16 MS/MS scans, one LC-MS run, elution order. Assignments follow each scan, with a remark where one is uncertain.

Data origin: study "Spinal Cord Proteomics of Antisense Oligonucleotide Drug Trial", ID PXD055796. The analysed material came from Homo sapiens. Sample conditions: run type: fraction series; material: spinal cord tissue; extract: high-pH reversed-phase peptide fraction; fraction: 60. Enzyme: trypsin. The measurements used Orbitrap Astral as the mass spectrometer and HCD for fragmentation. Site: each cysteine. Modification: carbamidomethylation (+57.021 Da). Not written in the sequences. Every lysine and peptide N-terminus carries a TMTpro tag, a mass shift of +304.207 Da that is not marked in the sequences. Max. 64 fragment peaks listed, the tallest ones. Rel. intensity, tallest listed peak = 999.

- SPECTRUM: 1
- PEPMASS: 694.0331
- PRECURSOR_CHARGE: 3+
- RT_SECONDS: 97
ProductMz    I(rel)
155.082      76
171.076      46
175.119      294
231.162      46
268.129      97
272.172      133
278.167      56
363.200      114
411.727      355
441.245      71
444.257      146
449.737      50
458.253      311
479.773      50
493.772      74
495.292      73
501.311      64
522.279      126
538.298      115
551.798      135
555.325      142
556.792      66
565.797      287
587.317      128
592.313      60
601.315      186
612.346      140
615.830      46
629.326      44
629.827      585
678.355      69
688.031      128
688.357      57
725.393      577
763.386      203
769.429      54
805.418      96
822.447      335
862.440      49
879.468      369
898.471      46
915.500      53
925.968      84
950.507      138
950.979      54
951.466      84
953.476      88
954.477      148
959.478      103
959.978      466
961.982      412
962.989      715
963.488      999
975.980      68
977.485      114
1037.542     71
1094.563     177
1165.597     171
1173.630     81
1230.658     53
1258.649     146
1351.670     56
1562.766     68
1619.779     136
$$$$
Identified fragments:
155.082	int(GP)
171.076	int(P[Oxidation]G)
175.119	y1
231.162	b1^2
268.129	int(GPP[Oxidation])
278.167	y5^2
363.200	y7^2
411.727	y8^2
441.245	y4-17
449.737	b6-17^2
458.253	b6^2
493.772	b7^2
501.311	b2-17
522.279	b8^2
538.298	y5-17
555.325	y5
556.792	b9-18^2
565.797	b9^2
592.313	b10-18^2
601.315	b10^2
612.346	y6
629.827	b11^2
678.355	b12^2
688.031	precursor-18^3
688.357	precursor-17^3
725.393	y7
763.386	b14^2
769.429	b5-17
805.418	y8-17
822.447	y8
862.440	y9-17
879.468	y9
898.471	b6-17
915.500	b6
950.507	y10
1037.542	y11
1094.563	y12
1165.597	y13
1230.658	a11
1258.649	b11
1351.670	y15
1562.766	y17
1619.779	y18
Proposed peptides:
1) RGPNGEAGSAGPP[Oxidation]GPP[Oxidation]GLR [0.75]
2) something else [0.25]

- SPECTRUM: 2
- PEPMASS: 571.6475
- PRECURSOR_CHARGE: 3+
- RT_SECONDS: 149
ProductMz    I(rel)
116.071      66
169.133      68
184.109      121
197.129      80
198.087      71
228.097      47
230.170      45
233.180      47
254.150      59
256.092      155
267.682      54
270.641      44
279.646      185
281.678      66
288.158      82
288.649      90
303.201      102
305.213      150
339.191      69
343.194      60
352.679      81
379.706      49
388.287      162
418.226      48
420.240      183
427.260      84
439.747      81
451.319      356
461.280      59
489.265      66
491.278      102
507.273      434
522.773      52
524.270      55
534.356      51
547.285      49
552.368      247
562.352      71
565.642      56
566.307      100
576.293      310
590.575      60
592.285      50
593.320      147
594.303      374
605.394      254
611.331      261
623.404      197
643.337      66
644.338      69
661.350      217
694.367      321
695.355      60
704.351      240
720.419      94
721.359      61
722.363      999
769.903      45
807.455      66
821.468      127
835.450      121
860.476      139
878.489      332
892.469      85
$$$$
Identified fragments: -
Proposed peptides: no confident match

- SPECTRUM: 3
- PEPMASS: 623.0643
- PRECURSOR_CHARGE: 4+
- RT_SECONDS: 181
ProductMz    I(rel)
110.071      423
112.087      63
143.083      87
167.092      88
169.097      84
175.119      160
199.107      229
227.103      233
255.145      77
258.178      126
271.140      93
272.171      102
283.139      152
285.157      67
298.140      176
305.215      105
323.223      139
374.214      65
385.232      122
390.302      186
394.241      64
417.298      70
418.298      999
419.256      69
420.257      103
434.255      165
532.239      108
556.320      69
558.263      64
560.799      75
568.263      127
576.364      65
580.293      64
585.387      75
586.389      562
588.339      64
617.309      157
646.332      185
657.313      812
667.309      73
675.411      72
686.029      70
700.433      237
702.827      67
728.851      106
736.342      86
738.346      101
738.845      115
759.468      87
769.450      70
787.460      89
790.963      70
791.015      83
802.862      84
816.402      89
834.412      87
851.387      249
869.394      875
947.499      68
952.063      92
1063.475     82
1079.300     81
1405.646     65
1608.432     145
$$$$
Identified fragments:
110.071	imm(H)
112.087	imm(R-17)
143.083	int(AA)
169.097	int(PA)
175.119	y1
199.107	int(PE-28)
227.103	int(PE)
255.145	y2-17
271.140	int(AAQ)
272.171	y2
283.139	int(PAN)
285.157	int(AAAA)
298.140	int(PEA)
305.215	cleaved tag
390.302	a1
418.298	b1
532.239	y10^2
586.389	b3
657.313	y6
667.309	y13^2
700.433	b4
702.827	y14^2
738.346	y15^2
738.845	y15^2 M+1
759.468	a5
769.450	b5-18
787.460	b5
802.862	y16^2
851.387	y17^2
869.394	y8
1063.475	y10
Proposed peptides:
1) LPANSPEAAAAQGHPDGPCAPR via the M+1 peak [0.99]

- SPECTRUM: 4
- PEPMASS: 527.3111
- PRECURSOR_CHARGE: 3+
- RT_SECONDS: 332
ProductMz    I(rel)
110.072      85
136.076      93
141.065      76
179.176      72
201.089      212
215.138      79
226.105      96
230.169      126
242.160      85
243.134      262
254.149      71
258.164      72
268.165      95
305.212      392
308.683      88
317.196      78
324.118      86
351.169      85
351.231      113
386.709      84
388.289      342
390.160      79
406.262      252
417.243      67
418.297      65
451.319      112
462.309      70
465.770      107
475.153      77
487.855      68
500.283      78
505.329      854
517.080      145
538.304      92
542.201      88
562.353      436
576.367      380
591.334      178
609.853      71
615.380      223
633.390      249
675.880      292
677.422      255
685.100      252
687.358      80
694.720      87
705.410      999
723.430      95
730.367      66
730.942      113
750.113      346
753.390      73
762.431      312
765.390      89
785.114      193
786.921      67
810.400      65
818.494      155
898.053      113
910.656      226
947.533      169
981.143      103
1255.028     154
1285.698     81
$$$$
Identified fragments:
215.138	int(EL-28)
243.134	int(EL)
305.212	cleaved tag
308.683	y3-17^2
317.196	y3^2
406.262	b1
451.319	y1
505.329	b2
538.304	y7^2
562.353	y2
576.367	b3
615.380	y3-18
633.390	y3
705.410	b4
762.431	y4
818.494	b5
947.533	b6
Proposed peptides:
1) TVAELEAE[Dehydrated]K [0.90]

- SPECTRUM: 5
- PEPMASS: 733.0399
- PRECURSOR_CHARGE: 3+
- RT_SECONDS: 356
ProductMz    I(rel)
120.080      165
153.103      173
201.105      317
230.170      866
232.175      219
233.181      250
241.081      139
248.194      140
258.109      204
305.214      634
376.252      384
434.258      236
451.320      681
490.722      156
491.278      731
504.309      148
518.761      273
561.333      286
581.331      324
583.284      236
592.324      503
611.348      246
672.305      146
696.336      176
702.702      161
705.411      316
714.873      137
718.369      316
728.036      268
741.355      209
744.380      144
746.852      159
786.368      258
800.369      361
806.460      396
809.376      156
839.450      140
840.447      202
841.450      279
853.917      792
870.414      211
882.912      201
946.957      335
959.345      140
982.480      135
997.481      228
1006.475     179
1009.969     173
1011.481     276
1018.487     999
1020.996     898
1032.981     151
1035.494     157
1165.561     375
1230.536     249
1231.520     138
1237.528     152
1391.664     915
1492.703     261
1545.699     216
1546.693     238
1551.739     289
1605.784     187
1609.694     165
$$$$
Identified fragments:
120.080	imm(F)
305.214	cleaved tag
376.252	b1
451.320	y1
491.278	b2
583.284	y6^2
592.324	b3
696.336	y8^2
705.411	b4
746.852	y9^2
806.460	b5
853.917	y11^2
1165.561	y6
1391.664	y8
1492.703	y9
1605.784	y10
Proposed peptides:
1) ADTLTPEECQQFK, carrying a sodium ion in place of a proton (+21.982 Da) at an undetermined site [0.90]

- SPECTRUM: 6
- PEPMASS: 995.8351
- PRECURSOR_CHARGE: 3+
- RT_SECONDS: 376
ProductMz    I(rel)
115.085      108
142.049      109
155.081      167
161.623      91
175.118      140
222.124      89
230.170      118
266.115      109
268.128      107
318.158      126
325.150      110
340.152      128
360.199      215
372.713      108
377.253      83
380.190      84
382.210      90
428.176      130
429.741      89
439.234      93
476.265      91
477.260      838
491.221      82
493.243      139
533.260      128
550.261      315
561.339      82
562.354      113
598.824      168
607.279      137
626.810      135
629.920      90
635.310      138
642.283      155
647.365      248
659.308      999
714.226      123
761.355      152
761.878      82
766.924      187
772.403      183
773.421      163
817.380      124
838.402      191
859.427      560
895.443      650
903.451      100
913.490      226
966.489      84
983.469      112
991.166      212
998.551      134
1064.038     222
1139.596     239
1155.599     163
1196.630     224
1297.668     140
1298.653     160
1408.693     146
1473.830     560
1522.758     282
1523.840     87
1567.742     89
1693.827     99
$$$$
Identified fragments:
155.081	int(GP)
175.118	y1
268.128	int(GPP[Oxidation])
325.150	int(GPP[Oxidation]G)
360.199	y3
380.190	int(PQGP)
382.210	int(PNGL)
428.176	int(P[Oxidation]GEQ)
477.260	b2
493.243	int(PP[Oxidation]GPQ)
550.261	int(PP[Oxidation]GPQG)
562.354	a3
642.283	y6-17
647.365	b4
659.308	y6
761.878	y15^2
772.403	y7
838.402	y17-17^2
859.427	y8
895.443	y18^2
1139.596	b9
1196.630	b10
1297.668	y13
1408.693	y14-17
1522.758	y15
Proposed peptides:
1) GDIGPP[Oxidation]GPQGPP[Oxidation]GPQGPNGLSIP[Oxidation]GEQGR [0.35]
2) something else [0.65]

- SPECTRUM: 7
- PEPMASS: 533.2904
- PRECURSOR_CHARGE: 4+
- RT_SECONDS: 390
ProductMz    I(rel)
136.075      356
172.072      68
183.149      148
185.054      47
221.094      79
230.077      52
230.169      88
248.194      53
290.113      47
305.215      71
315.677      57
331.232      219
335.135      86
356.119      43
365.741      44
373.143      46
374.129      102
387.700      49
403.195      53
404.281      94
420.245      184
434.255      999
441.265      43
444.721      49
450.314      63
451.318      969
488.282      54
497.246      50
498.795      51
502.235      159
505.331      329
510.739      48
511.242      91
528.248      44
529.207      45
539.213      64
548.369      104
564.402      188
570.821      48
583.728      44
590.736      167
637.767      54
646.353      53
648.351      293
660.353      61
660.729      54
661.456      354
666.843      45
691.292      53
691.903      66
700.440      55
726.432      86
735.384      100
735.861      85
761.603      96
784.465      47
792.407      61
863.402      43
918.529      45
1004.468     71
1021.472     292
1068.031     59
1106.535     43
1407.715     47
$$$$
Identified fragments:
136.075	imm(Y)
172.072	int(GN)
221.094	int(YG)
230.077	int(ND)
305.215	cleaved tag
331.232	y3^2
335.135	int(YGN)
374.129	int(DSGN)
434.255	b1
451.318	y1
505.331	a2
564.402	y2
648.351	b3
661.456	y3
735.384	b4
792.407	b5
1021.472	b7
Proposed peptides:
1) EVDSGNDIYGNPIK via the M+1 peak [0.99]

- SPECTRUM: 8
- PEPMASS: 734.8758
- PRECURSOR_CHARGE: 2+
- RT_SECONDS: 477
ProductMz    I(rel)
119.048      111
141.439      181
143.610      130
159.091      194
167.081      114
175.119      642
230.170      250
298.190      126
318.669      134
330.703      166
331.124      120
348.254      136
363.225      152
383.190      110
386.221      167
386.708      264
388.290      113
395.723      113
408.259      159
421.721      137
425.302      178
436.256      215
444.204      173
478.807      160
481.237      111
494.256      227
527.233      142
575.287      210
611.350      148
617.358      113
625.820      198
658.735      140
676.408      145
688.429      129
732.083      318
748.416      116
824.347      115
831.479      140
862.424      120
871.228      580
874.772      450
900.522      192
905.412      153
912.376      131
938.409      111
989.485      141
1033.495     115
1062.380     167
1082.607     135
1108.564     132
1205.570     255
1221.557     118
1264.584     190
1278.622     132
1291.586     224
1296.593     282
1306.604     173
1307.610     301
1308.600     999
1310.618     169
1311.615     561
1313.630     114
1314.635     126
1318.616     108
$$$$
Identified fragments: -
Proposed peptides: none found

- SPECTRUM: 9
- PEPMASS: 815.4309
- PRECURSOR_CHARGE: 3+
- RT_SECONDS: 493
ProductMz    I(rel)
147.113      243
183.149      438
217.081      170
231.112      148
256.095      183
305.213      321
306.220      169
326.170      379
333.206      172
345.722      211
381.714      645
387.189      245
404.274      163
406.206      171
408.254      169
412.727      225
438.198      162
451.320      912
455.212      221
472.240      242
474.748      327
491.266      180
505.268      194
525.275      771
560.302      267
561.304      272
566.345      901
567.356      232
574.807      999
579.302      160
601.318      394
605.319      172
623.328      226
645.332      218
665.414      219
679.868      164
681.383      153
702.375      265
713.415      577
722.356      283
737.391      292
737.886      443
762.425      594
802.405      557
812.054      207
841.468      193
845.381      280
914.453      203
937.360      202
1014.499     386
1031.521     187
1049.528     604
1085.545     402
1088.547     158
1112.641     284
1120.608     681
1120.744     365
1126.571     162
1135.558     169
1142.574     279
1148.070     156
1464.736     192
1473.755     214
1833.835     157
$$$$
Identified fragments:
305.213	cleaved tag
326.170	int(PID)
381.714	b3^2
387.189	int(GETV)
412.727	y4-17^2
451.320	y1
455.212	int(PIDE)
474.748	b5^2
525.275	b6^2
566.345	y2
574.807	b7^2
623.328	b8^2
679.868	b9^2
713.415	y3
737.391	b10^2
737.886	b10^2 M+1
762.425	b3
802.405	b4-17
841.468	y4
1031.521	b6-18
1049.528	b6
1085.545	y6
1473.755	b10
Proposed peptides:
1) WRN[Deamidated]GETVPIDEQFDK via the M+1 peak [0.65]
2) something else [0.35]

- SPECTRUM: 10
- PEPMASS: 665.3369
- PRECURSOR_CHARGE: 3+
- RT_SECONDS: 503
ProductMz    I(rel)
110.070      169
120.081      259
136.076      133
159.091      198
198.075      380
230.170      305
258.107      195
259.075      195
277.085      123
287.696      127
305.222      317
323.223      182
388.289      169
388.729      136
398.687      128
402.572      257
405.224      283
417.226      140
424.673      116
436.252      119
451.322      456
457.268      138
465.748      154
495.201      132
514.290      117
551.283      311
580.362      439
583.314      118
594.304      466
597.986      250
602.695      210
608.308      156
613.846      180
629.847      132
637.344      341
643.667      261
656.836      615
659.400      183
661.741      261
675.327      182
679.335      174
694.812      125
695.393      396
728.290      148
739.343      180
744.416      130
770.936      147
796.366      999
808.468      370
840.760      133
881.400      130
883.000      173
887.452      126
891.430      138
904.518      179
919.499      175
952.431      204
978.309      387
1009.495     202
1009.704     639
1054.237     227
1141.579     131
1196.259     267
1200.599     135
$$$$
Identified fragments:
436.252	b1
451.322	y1
551.283	b2
580.362	y2
608.308	b3
643.667	precursor-64^3
695.393	y3
739.343	b4
796.366	b5
808.468	y4
891.430	b6-18
Proposed peptides:
1) MDGMGIEM[Oxidation]IDEK via the M+1 peak [0.99]

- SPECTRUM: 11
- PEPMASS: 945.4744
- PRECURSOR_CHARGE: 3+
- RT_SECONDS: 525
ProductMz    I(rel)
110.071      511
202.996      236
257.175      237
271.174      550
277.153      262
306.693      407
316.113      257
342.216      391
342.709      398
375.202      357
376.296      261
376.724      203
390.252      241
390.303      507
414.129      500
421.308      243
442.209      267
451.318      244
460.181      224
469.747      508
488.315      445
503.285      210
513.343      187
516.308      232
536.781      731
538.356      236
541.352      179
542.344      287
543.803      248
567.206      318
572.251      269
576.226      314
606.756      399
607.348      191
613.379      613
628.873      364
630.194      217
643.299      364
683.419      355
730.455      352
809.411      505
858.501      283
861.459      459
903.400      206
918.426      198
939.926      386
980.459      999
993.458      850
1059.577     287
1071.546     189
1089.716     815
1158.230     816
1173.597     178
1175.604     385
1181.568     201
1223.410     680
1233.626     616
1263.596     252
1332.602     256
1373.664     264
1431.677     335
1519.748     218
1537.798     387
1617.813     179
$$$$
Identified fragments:
110.071	imm(H)
271.174	b2^2
306.693	b3^2
342.216	b4^2
376.724	b5-18^2
488.315	y4
513.343	a2
541.352	b2
683.419	b4
730.455	y6
858.501	y8
1059.577	y10
1071.546	b7
1519.748	y14-17
Proposed peptides:
1) VHAASWDEPQFSDNSGAELVITR via the M+1 peak [0.70]
2) something else [0.30]

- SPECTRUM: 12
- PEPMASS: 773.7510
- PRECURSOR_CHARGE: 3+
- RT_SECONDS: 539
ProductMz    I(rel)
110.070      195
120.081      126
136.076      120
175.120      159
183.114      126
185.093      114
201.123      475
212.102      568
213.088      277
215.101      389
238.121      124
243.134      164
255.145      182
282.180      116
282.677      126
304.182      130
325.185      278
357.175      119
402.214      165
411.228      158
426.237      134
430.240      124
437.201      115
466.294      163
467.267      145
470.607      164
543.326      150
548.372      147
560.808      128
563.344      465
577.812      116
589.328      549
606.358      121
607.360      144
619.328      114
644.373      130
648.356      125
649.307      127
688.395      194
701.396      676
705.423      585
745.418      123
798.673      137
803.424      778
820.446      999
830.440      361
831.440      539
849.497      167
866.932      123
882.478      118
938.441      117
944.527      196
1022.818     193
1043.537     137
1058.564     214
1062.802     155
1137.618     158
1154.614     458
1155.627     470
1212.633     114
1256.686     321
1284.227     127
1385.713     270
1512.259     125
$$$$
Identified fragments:
175.120	y1
255.145	y2-17
430.240	y4
543.326	y5
577.812	y11^2
619.328	y12-18^2
644.373	y6
701.396	y7
830.440	y8
831.440	y8 M+1
1154.614	y11
1155.627	y11 M+1
Proposed peptides:
1) GSRVDIETPNLEGTLTGPR via the M+3 peak [0.65]
2) GSRVDIETPN[Deamidated]LEGTLTGPR via the M+2 peak [0.20]
3) something else [0.15]
The 1 Da shift has two readings: isotope or deamidation.

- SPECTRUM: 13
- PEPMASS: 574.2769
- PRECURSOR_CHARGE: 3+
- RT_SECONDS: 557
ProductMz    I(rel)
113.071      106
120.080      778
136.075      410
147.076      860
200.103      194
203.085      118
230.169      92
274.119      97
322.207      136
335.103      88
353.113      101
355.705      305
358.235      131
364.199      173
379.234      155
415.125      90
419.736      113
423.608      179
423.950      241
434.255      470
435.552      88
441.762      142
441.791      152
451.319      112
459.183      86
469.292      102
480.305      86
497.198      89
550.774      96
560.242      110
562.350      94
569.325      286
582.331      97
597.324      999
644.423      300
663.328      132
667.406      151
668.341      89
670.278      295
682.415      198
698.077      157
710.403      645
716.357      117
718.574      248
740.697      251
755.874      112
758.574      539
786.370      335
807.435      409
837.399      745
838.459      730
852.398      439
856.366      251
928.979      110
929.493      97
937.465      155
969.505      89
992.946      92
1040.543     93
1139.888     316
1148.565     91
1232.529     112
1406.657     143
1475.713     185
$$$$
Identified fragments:
120.080	imm(F)
136.075	imm(Y)
147.076	y1
434.255	b1
569.325	a2
597.324	b2
682.415	a3
710.403	b3
838.459	b4
969.505	b5
1040.543	b6
Proposed peptides:
1) EYLQMAQN[Deamidated]GSFQ [0.85]
2) something else [0.15]

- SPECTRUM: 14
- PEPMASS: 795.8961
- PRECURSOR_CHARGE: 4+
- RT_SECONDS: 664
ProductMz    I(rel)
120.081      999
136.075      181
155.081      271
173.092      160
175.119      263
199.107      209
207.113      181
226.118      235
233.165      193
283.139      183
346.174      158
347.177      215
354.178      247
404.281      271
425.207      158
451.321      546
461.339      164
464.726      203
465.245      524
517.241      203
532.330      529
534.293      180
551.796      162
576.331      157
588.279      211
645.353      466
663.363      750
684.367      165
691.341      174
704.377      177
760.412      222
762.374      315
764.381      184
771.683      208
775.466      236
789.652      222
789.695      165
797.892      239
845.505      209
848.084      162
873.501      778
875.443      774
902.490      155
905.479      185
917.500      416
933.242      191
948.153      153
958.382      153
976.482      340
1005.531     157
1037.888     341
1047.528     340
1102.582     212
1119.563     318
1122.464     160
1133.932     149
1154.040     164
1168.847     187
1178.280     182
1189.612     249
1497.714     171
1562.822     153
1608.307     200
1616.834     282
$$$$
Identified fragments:
136.075	imm(Y)
175.119	y1
226.118	int(PGA)
283.139	int(PGAG)
354.178	int(PGAGA)
404.281	b1
517.241	int(PGAGAY)
532.330	y4
576.331	b3
645.353	b4-18
663.363	b4
704.377	y6
760.412	b5
845.505	a6
873.501	b6
875.443	y8
976.482	y9
1047.528	y10
1154.040	y25^2
1189.612	y12
Proposed peptides:
1) VGDSPIPGAGAYADDTAGAAAATGNGDILMR via the M+1 peak [0.90]

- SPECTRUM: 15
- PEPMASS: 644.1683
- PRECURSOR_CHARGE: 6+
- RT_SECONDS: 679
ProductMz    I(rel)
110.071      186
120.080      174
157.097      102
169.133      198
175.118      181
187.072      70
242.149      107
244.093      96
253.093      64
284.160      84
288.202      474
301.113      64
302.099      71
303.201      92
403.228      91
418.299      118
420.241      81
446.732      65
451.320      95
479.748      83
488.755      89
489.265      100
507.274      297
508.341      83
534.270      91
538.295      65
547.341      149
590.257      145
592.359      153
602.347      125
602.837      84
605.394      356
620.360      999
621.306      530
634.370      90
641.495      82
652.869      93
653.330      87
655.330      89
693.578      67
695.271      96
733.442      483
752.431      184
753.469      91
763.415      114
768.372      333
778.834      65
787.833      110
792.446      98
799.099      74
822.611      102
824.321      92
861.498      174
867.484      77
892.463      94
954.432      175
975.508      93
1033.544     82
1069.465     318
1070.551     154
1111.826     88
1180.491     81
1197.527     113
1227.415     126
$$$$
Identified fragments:
110.071	imm(H)
120.080	imm(F)
301.113	int(QGD)
303.201	y3^2
418.299	b1
451.320	y1
508.341	y2
547.341	b2
602.837	y8^2
605.394	y3
634.370	b3
752.431	y11^2
763.415	b4
792.446	y12-17^2
867.484	y5
892.463	b5
Proposed peptides:
1) LESEETMVLEAHDAQGDVPVTVTVHDFPGK via the M+1 peak [0.90]

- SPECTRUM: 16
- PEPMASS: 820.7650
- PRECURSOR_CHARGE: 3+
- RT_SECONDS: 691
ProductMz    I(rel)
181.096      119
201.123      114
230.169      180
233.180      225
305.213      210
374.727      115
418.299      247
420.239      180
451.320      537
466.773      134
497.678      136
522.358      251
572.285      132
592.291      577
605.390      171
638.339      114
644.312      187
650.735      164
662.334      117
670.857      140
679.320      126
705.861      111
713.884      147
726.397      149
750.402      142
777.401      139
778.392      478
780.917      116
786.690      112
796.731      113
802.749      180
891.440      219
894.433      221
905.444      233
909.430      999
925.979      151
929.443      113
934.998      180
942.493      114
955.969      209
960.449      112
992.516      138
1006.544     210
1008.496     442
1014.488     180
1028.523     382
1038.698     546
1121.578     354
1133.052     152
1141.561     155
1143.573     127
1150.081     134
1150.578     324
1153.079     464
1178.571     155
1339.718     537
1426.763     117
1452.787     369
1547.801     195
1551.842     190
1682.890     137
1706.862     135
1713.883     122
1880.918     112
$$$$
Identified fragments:
305.213	cleaved tag
420.239	b1
451.320	y1
522.358	y2
592.291	b3
679.320	b4
778.392	b5
909.430	b6
925.979	y14-18^2
934.998	y14^2
992.516	y15^2
1008.496	b7
1028.523	y6
1121.578	b8
1339.718	y9
1452.787	y10
1551.842	y11
1682.890	y12
Proposed peptides:
1) DGDSVMVLPTIPEEEAK + a sodium ion in place of a proton (+21.982 Da) (site open) [0.90]